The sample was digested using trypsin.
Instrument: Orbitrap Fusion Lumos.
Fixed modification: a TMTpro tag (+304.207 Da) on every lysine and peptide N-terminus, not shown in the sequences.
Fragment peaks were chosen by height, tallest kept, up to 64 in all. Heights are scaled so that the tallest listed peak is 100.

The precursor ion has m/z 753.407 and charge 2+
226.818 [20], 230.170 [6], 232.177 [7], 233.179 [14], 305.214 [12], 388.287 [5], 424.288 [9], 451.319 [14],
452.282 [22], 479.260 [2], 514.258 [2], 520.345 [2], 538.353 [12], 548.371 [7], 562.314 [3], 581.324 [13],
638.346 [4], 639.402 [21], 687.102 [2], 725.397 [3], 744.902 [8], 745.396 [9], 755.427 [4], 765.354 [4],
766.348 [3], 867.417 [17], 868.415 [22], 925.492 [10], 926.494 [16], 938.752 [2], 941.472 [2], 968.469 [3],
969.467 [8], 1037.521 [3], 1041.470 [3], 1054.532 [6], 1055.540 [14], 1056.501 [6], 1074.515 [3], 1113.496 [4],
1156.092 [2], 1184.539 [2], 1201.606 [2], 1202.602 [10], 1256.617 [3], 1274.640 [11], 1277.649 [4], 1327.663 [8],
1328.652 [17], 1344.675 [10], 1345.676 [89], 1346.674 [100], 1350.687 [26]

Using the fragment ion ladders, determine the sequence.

The neutral mass calculated from the precursor m/z 753.407 and charge 2+ is 1504.799 Da.

y series, reading in from the C-terminus, initial value water plus a proton (19.018):
y1 451.319: +432.301 = K(+304.21)
y2 538.353: +87.034 = S
y3 639.402: +101.049 = T
y 925.492: +286.090 = a gap of unknown composition
y 1054.532: +129.040 = E
Whole peptide (MH+) minus the last y ion: 451.27 = F with the terminal +304.21

The b-ion series, read from the N-terminus, with a start of 1.007 (one proton):
b1 452.282: +451.275 = F with the terminal +304.21
b2 581.324: +129.042 = E
b3 638.346: +57.022 = G
b5 867.417: +229.071 = possibly D + N
b6 968.469: +101.052 = T
Subtract the last b ion from the whole peptide (MH+, less water): 519.33 = possibly K(+304.21) + S

So far the sequence reads FEG<229.071>TSK, with masses in place of the unread parts.

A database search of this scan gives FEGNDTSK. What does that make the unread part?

ND weighs 229.070, for the gap of 229.071.
Calculated mass 1504.802 Da; observed 1504.799 Da.

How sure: confident
Ions assigned:
intact tag 305.21
a1 424.29
y1 451.32
b1 452.28
y2-18 520.35
y2 538.35
b2 581.32
b3 638.35
y3 639.40
b5 867.42
y6 925.49
b6 968.47
y7 1054.53